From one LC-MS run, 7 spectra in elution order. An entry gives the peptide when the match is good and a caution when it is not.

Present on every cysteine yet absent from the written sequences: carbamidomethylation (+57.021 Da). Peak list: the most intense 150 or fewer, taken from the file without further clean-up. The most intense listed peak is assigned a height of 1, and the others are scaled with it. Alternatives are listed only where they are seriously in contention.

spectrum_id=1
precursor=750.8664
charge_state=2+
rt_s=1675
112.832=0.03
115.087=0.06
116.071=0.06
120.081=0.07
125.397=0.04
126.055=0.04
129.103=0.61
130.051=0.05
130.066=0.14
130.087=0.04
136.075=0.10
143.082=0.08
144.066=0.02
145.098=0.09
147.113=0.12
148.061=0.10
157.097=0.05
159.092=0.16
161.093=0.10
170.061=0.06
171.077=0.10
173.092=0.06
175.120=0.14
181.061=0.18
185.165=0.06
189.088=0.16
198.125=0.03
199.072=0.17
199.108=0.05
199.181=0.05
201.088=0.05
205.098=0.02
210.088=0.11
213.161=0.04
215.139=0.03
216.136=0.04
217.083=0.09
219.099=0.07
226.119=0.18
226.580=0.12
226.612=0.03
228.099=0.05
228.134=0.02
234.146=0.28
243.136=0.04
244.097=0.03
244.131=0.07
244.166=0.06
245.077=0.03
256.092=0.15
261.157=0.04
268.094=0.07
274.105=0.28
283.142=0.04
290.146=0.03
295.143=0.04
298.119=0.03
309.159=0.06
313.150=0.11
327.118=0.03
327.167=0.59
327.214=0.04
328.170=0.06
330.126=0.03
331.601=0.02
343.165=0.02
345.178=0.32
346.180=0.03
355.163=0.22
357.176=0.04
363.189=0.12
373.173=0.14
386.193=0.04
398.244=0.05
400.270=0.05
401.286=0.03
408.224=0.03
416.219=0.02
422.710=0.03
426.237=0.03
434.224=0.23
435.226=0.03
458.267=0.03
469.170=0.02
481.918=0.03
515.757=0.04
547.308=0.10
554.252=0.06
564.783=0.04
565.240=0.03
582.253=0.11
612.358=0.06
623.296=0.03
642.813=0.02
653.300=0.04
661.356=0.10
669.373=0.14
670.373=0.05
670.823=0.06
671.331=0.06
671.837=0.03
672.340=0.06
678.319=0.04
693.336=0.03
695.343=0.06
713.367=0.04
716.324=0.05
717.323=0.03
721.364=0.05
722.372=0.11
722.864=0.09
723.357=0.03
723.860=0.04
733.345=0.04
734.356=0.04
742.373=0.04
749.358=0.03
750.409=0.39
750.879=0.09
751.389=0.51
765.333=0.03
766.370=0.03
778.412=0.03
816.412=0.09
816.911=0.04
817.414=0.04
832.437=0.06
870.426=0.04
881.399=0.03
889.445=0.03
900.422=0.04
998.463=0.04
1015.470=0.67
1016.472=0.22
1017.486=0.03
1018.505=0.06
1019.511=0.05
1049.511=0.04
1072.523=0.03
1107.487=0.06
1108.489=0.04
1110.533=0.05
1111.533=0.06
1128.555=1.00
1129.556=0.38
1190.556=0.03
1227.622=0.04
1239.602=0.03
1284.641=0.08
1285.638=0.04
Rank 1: ESGVIN(-17.03)EQNLAESK
Chance of being right: 0.30
Other contenders: ESGVIN(-17.03)EQNIAESK (prob. 0.30); ESGVINEQ(-17.03)NLAESK (prob. 0.10)
Ions assigned (best match): 1128.555: y10; 1015.470: y9; 129.103: y1-H2O; 1129.556: y10 iso1; 345.178: y3-H2O; 274.105: b3; 234.146: y2; 434.224: y4; 355.163: b4-H2O; 1016.472: y9 iso1; 226.119: SGV-H2O internal; 199.072: b2-H2O; 189.088: a2; 256.092: b3-H2O; 373.173: b4; 147.113: y1; 363.189: y3; 547.308: y5; 661.356: y6; 217.083: b2; 1284.641: y12; 244.131: SGV internal; 1111.533: y10-NH3; 173.092: AE-CO internal; 185.165: VI-CO internal; 201.088: AE internal; 1110.533: y10-H2O; 157.097: GV internal; 130.087: y1-NH3; 216.136: y2-H2O; 1285.638: y12 iso1; 564.783: y10(2+); 213.161: VI internal; 1227.622: y11; 346.180: y3-H2O iso1; 435.226: y4 iso1; 416.219: y4-H2O; 228.134: NL internal; 469.170: N(-17.03)EQN internal

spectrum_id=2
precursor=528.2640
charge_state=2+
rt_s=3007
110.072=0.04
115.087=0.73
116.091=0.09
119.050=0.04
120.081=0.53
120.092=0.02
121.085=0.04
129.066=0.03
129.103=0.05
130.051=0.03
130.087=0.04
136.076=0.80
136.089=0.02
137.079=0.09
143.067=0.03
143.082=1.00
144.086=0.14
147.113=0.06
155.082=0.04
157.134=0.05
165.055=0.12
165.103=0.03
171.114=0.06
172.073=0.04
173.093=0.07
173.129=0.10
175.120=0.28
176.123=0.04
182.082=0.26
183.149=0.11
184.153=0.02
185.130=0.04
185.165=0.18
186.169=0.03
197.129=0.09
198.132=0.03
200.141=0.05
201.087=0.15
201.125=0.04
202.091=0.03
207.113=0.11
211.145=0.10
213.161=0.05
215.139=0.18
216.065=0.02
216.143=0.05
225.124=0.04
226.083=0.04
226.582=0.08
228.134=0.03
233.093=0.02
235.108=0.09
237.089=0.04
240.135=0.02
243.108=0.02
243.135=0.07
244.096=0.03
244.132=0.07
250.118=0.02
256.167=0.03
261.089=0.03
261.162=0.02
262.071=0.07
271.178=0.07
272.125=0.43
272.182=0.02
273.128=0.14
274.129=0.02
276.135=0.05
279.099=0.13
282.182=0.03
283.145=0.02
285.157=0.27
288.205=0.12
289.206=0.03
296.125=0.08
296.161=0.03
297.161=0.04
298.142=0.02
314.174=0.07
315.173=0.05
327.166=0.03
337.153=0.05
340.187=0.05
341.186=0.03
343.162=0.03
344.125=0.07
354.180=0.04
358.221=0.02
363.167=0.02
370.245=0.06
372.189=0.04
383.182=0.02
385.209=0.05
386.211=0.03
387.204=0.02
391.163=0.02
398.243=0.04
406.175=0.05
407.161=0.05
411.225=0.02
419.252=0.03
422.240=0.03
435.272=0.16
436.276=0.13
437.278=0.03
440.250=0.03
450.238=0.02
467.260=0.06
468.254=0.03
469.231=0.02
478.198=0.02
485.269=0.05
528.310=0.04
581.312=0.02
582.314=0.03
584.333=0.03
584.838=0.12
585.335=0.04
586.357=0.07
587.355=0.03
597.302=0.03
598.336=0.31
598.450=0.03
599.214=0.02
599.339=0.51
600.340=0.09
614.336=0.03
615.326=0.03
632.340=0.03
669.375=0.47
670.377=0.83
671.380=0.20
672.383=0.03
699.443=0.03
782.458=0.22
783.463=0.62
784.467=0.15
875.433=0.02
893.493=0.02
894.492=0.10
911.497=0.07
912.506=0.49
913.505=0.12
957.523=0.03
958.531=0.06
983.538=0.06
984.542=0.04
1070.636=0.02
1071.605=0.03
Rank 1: IGNLSFQNY
Chance of being right: 0.95
Mass error: +4.8 ppm
Intensity explained: 18%
Bonds covered: 7 of 8
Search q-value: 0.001
Peptide ends: one end was not made by the enzyme
Ions assigned: 136.076: Y immonium; 120.081: F immonium; 285.157: b3; 182.082: y1; 279.099: y2-NH3; 137.079: Y immonium iso1; 296.125: y2; 171.114: b2; 467.260: b5-H2O; 370.245: a4; 407.161: y3-NH3; 485.269: b5; 406.175: y3-H2O; 398.243: b4; 121.085: F immonium iso1; 614.336: b6-H2O; 632.340: b6

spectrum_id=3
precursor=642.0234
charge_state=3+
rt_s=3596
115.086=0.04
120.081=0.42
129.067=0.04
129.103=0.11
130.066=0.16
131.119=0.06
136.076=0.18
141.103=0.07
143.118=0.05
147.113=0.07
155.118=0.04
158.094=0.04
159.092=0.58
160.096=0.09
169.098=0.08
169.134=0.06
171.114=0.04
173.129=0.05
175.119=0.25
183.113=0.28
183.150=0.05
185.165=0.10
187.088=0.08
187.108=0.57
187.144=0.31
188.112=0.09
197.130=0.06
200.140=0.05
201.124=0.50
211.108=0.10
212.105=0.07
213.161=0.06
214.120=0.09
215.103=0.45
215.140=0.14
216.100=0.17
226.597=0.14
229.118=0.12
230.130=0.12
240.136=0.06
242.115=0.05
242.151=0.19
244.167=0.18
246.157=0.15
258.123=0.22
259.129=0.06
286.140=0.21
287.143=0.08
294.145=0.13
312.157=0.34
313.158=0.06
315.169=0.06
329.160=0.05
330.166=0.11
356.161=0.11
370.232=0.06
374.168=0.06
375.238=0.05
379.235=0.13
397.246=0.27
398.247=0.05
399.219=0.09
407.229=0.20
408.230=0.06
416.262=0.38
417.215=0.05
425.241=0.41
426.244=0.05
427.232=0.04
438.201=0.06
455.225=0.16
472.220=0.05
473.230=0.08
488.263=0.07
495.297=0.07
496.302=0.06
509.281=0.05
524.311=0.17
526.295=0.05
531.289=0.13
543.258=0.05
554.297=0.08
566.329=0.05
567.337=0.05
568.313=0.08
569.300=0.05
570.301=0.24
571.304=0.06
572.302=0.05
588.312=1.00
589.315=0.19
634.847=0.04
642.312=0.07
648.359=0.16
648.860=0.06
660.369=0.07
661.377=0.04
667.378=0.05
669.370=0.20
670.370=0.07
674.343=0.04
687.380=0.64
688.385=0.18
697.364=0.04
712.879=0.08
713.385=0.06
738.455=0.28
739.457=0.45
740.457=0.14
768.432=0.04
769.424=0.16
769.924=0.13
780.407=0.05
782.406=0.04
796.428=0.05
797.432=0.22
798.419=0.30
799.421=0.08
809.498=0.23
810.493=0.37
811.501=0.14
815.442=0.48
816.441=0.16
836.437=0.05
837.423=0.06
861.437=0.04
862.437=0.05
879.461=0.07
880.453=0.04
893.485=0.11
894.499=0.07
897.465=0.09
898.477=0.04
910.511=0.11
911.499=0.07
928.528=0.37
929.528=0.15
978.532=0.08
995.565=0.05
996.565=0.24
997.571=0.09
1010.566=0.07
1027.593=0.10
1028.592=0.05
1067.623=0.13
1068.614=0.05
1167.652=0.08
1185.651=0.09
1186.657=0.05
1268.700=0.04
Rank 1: EVT(-18.01)IVNTGTVLQVGDGIAR
Chance of being right: 0.55
Other contenders: E(-18.01)VTIVNTGTVLQVGDGIAR (prob. 0.15); EVTIVNTGT(-18.01)VLQVGDGIAR (prob. 0.10); EVTIVNT(-18.01)GTVLQVGDGIAR (prob. 0.05)
These differ only in where the modification sits.
From protein: ATP synthase subunit alpha, chloroplastic (atpA, P56757)
Ions assigned (best match): 588.312: y6; 687.380: y7; 201.124: a2; 815.442: y8; 425.241: b4; 416.262: y4; 928.528: y9; 312.157: b3; 798.419: y8-NH3; 183.113: VT(-18.01) internal; 397.246: a4; 175.119: y1; 570.301: y6-H2O; 797.432: y8-H2O; 286.140: DGI internal; 669.370: y7-H2O; 407.229: b4-H2O; 589.315: y6 iso1; 242.151: LQ internal; 688.385: y7 iso1; 216.100: NT internal; 524.311: b5; 816.441: y8 iso1; 929.528: y9 iso1; 246.157: y2; 531.289: y5; 294.145: b3-H2O; 229.118: b2; 910.511: y9-H2O; 185.165: IV-CO internal; 211.108: b2-H2O; 1027.593: y10; 214.120: VN internal; 897.465: b9; 399.219: y8-H2O(2+); 1185.651: y12; 287.143: DGI internal iso1; 978.532: b10-H2O; 1167.652: y12-H2O; 799.421: y8-NH3 iso1; 670.370: y7-H2O iso1; 879.461: b9-H2O; 1010.566: y10-NH3; 911.499: y9-NH3; 213.161: IV internal; 571.304: y6-H2O iso1; 374.168: NTGT internal; 169.134: T(-18.01)I-CO internal; 315.169: VNT internal; 313.158: b3 iso1; 408.230: b4-H2O iso1; 197.130: T(-18.01)I internal; 796.428: b8; 143.118: GI-CO internal; 398.247: a4 iso1; 1028.592: y10 iso1; 426.244: b4 iso1; 1186.657: y12 iso1; 155.118: VT(-18.01)-CO internal; 880.453: b9-NH3; 158.094: y1-NH3; 768.432: a8; 634.847: y13-H2O(2+); 1268.700: y13-H2O; 171.114: GI internal

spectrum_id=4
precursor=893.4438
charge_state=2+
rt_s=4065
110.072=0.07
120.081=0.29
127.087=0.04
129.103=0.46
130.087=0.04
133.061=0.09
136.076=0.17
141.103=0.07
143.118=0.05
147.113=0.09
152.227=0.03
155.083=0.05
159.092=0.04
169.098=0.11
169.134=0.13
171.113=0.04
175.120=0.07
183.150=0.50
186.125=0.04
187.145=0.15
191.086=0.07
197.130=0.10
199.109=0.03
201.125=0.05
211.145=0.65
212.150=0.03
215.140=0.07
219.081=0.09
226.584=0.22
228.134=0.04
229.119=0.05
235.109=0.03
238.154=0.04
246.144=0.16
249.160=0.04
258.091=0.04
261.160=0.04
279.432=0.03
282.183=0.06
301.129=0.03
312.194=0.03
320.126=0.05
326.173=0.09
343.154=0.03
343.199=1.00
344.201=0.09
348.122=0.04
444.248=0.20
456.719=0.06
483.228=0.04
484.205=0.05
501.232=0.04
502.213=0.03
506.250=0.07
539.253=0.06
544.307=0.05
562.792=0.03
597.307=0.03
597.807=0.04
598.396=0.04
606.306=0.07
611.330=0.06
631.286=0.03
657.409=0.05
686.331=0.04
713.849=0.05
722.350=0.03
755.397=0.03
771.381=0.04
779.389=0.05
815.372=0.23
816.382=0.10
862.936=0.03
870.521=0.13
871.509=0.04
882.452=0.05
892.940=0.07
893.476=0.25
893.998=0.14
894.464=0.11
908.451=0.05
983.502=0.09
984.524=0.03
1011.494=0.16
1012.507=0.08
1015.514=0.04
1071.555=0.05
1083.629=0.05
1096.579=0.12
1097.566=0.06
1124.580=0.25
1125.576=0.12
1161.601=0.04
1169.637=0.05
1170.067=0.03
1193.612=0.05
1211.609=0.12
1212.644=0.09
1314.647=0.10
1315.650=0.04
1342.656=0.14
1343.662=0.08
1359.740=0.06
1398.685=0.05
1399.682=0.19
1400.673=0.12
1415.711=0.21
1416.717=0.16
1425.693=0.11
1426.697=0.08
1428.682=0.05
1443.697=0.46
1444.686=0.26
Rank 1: GID(-18.01)RDFEPVLSMTPLN
Chance of being right: 0.45
Other contenders: GIDRD(-18.01)FEPVLSMTPLN (prob. 0.45)
These differ only in where the modification sits.
From protein: Photosystem II CP43 reaction center protein (psbC, P56778)
Ions assigned (best match): 343.199: y3; 1443.697: b13; 120.081: F immonium; 1124.580: b10; 815.372: b7; 1415.711: a13; 444.248: y4; 1011.494: b9; 1416.717: a13 iso1; 246.144: y2; 1342.656: b12; 1096.579: a10; 1211.609: b11; 1125.576: b10 iso1; 1425.693: b13-H2O; 1314.647: a12; 816.382: b7 iso1; 344.201: y3 iso1; 326.173: y3-NH3; 133.061: y1; 983.502: a9; 1343.662: b12 iso1; 1426.697: b13-H2O iso1; 606.306: b11(2+); 506.250: b9(2+); 539.253: b5; 456.719: b8(2+); 1193.612: b11-H2O; 143.118: a2; 713.849: b13-NH3(2+); 320.126: SMT internal; 229.119: y2-NH3; 686.331: b6; 171.113: b2; 228.134: y2-H2O; 1315.650: a12 iso1; 312.194: TPL internal; 722.350: b13(2+); 562.792: b10(2+); 597.307: b11-H2O(2+)

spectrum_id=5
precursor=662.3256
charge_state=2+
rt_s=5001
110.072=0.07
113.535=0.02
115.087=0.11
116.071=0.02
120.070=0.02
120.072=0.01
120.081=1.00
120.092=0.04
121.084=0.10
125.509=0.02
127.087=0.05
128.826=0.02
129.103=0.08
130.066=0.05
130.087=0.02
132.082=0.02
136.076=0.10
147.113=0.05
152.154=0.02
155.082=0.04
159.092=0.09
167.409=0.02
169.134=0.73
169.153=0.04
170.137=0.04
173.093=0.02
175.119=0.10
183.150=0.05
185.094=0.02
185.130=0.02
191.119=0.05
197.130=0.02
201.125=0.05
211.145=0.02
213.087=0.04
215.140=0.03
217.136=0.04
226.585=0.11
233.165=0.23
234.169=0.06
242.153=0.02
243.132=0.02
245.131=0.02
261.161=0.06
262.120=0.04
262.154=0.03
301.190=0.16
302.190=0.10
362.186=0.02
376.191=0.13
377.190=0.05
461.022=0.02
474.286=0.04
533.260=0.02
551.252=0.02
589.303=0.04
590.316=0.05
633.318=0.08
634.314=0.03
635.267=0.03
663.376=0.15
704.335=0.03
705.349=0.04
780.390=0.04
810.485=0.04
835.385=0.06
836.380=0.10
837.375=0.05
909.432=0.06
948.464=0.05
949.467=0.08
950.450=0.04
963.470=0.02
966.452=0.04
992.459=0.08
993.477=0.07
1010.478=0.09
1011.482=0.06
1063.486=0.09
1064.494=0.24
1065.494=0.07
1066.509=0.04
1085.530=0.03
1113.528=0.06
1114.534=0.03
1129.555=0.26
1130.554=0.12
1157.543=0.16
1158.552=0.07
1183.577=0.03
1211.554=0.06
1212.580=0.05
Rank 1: LFDIMDDWLR
Chance of being right: 0.95
Mass error: +2.8 ppm
Intensity explained: 29%
Bonds covered: 7 of 9
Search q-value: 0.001
From protein: Photosystem II D2 protein (psbD, P56761)
Peptide ends: one end was not made by the enzyme
Ions assigned: 120.081: F immonium; 233.165: a2; 376.191: b3; 175.119: y1; 121.084: F immonium iso1; 1063.486: y8; 159.092: W immonium; 835.385: y6; 234.169: a2 iso1; 261.161: b2; 948.464: y7; 589.303: y4; 474.286: y3; 704.335: y5

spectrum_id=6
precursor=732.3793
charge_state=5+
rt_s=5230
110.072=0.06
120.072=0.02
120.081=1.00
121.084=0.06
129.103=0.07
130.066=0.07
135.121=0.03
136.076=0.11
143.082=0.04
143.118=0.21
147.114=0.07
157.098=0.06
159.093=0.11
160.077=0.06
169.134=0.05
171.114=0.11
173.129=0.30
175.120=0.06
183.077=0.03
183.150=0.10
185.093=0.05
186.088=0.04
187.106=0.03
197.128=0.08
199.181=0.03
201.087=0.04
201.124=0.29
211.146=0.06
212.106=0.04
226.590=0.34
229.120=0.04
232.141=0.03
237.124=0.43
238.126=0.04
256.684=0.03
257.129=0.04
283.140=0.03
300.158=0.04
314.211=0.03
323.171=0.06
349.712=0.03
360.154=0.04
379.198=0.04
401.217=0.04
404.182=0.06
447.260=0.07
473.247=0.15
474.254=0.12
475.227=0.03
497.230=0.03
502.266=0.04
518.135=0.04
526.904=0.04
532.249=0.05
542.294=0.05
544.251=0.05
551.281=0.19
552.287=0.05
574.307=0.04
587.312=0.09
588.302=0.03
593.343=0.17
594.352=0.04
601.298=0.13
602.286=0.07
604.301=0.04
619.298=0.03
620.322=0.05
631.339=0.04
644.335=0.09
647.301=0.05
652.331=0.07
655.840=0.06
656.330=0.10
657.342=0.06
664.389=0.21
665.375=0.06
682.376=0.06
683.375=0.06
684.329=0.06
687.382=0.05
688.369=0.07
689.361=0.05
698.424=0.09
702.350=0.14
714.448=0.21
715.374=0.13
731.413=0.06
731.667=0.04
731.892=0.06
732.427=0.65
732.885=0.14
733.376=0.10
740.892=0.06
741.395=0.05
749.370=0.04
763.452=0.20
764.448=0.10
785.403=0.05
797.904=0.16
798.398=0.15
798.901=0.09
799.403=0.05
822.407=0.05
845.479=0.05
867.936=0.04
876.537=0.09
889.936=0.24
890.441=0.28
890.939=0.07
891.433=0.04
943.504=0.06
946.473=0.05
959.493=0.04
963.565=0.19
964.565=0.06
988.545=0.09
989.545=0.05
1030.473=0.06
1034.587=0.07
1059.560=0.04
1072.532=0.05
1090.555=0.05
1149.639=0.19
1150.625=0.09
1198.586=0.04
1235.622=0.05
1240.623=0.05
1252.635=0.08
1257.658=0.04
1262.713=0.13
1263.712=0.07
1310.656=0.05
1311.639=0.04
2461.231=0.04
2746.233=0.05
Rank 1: AVMLADMAHISGLVAANVIPSPFDYADVVTTTTHK picked at isotope +2
Chance of being right: 0.75
Other contenders: AVMLADMAHISGLVAAN(+0.98)VIPSPFDYADVVTTTTHK picked at isotope +1 (prob. 0.15)
The 1 Da shift has two readings: isotope or deamidation.
Ions assigned (best match): 120.081: F immonium; 890.441: y16(2+) iso1; 889.936: y16(2+); 143.118: a2; 797.904: y14(2+); 798.398: y14(2+) iso1; 702.350: y19(3+); 601.298: b6; 171.114: b2; 136.076: Y immonium; 587.312: y5; 798.901: y14(2+) iso2; 688.369: y6; 129.103: y1-H2O; 147.114: y1; 890.939: y16(2+) iso2; 740.892: b15(2+); 110.072: H immonium; 655.840: b13(2+); 121.084: F immonium iso1; 799.403: y14(2+) iso3; 1310.656: b13; 1235.622: y11; 946.473: y17(2+); 741.395: b15(2+) iso1; 749.370: y13(2+); 300.158: LAD internal

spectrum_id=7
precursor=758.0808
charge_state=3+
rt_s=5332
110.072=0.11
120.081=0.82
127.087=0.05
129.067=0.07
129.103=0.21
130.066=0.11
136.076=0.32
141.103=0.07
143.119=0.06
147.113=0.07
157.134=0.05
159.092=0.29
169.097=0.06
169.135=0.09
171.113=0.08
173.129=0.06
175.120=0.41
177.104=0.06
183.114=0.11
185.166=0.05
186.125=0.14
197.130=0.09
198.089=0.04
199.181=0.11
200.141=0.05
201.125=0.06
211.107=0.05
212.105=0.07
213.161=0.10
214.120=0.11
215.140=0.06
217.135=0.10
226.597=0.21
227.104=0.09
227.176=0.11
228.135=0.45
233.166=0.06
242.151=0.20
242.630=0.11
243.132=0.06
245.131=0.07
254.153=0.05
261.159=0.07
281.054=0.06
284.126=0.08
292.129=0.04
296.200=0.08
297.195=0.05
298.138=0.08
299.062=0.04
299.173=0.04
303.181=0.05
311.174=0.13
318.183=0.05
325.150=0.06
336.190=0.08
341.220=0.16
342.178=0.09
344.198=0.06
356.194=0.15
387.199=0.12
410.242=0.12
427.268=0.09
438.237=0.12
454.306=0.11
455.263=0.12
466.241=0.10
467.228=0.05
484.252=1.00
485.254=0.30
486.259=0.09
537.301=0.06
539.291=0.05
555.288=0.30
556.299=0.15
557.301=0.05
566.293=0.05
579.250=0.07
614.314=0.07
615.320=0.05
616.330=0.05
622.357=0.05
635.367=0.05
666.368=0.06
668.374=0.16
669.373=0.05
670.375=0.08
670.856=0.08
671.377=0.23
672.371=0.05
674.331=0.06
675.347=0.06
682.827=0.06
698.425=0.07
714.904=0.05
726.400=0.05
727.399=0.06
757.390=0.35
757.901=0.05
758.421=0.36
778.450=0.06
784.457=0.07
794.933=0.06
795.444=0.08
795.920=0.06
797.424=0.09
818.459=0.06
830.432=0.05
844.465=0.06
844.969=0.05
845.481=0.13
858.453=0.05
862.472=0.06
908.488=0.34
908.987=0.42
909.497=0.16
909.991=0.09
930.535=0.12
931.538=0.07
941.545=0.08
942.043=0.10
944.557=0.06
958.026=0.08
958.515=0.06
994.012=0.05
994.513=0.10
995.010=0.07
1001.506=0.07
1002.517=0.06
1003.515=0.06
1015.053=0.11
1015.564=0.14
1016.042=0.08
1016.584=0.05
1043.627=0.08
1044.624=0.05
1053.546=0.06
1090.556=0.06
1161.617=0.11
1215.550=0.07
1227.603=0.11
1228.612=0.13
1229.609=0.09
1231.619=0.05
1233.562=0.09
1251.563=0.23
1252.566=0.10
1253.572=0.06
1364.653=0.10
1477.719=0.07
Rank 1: GALNVGAVLILPEGFELAPPDR, carrying an aluminium ion in place of three protons (+23.958 Da) at an undetermined site
Chance of being right: 0.90
Ions assigned: 484.252: y4; 120.081: F immonium; 228.135: VGA internal; 175.120: y1; 555.288: y5; 485.254: y4 iso1; 1251.563: y11; 242.151: b3; 668.374: y6; 341.220: GAVL internal; 356.194: b4; 438.237: b5-NH3; 387.199: y3; 455.263: b5; 242.630: y4(2+); 1252.566: y11 iso1; 1364.653: y12; 466.241: y4-H2O; 486.259: y4 iso2; 342.178: NVGA internal; 427.268: a5; 1233.562: y11-H2O; 797.424: y7; 1016.042: y19(2+); 1001.506: y9; 129.067: b2; 1477.719: y13; 795.920: y14(2+); 778.450: b9-NH3; 682.827: y12(2+); 1253.572: y11 iso2; 1003.515: y9 iso2; 243.132: y4(2+) iso1; 1002.517: y9 iso1; 669.373: y6 iso1; 566.293: b7-NH3; 467.228: y4-NH3; 299.173: ALN internal

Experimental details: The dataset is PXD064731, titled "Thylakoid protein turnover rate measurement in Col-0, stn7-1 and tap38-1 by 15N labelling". Taxonomy: Arabidopsis thaliana. The protease here was trypsin. Mass spectrometer Orbitrap Exploris 240, fragmentation HCD.